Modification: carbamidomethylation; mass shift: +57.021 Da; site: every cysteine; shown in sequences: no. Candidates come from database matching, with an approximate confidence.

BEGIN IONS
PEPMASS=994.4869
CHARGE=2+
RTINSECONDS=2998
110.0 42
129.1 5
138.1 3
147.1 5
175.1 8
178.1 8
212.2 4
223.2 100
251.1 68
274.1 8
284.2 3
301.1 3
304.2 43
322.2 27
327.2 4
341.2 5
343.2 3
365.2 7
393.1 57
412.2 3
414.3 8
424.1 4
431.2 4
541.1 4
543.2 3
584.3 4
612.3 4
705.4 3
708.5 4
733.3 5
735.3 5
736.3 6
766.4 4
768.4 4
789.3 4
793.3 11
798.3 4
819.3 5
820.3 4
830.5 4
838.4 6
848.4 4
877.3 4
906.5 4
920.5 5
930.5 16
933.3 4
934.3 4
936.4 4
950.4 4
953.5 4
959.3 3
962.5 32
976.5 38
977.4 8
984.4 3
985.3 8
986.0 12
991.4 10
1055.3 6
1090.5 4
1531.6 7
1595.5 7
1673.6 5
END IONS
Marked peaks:
y1+ +R: 175.1
y4+ +AAN: 431.2
y7+ +GFT: 736.3
y9+ +TM[Oxidation]: 984.4
y10+ +A: 1055.3
y15++: 798.3
b2+ +HI: 251.1
b3+ +A: 322.2
b4+ +A: 393.1
b7+ +PNE: 733.3
b9+ +TV: 933.3
y3-NH3+: 343.2
b3-H2O+: 304.2
a2+: 223.2
a4+: 365.2
a7+: 705.4
a10+: 976.5
precursor-H2O++: 985.3
Rank 1: HIAAPNETVATM[Oxidation]GFTAANR
Chance of being right: 85%
Next best: HIAAPNETVATMGYTAANR 10%
More than one sequence is compatible with the scan.
Mods: oxidation on M12
Theoretical neutral mass: 1986.9582 Da
Precursor error: +0.5 ppm
Neutral mass: 1986.959 Da

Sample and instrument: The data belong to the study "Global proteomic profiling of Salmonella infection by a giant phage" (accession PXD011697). Sample species: Salmonella phage SPN3US. The sample: material: cells; medium: M9CA medium with glucose. The protease here was trypsin. Instrument: Orbitrap Fusion Lumos. MS2 resolution: low (0.5 m/z tolerance).